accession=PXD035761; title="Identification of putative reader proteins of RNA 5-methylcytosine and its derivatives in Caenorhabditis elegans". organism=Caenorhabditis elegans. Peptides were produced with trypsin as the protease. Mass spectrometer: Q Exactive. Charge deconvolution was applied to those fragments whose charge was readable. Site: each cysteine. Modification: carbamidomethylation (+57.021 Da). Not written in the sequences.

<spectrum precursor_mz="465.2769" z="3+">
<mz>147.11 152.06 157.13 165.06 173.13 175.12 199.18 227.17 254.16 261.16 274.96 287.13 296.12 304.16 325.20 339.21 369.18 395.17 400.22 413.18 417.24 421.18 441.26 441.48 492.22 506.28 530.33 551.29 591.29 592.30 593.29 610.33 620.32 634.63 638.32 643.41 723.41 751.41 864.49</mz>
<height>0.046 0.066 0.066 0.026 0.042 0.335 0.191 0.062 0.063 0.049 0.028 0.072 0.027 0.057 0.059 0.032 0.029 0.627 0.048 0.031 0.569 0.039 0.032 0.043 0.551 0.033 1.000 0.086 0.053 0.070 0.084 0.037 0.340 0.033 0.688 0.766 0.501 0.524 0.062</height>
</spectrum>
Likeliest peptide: RPAPESIILLER
Match confidence: near certain
Other possibilities: none
Monoisotopic mass: 1392.8089 Da | Precursor mass error: -0.0 ppm | Bonds covered: 9 of 11 | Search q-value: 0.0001 | Protein: DRIM domain-containing protein (utp-20, Q19545) | Location: 1314-1325 | Order taken from the database: R1-P2, P4-E5
Fragment ions: 175.12 [y_1 +R], 304.16 [y_2 +E], 417.24 [y_3 +L], 530.33 [y_4 +L], 643.41 [y_5 +I], 254.16 [b_2 +RP], 325.20 [b_3 +A], 551.29 [b_5 +PE], 638.32 [b_6 +S], 751.41 [b_7 +I], 864.49 [b_8 +I], 287.13 [y_2-17], 400.22 [y_3-17], 620.32 [b_6-18], 610.33 [a_6], 723.41 [a_7], 199.18 [internal II-28], 227.17 [internal II]